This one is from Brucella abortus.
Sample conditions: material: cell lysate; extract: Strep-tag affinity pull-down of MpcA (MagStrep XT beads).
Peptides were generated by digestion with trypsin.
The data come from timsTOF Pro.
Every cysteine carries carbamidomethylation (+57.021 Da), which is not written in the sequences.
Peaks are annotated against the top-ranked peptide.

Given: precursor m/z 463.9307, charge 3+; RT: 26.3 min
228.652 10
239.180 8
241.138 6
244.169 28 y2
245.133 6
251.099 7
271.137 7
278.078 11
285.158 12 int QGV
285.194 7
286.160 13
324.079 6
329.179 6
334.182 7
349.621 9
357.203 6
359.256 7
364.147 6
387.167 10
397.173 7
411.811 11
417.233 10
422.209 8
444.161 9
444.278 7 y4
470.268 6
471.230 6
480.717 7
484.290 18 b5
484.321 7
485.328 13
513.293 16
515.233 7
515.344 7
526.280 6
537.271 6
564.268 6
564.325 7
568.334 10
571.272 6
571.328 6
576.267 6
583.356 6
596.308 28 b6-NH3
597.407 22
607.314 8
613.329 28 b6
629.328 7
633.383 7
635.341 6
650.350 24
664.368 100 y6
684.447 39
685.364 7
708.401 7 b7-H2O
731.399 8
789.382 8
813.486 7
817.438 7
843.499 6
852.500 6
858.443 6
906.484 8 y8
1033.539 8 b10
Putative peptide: AKQGVEIGYSIPK (0.99)
PTMs: none
Elemental formula: C63H104N16O19
Intensity explained: 34%
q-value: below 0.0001
Neutral mass: 1388.770 Da
Residues whose order the peaks leave open: A1-V5, G8-Y9, P12-K13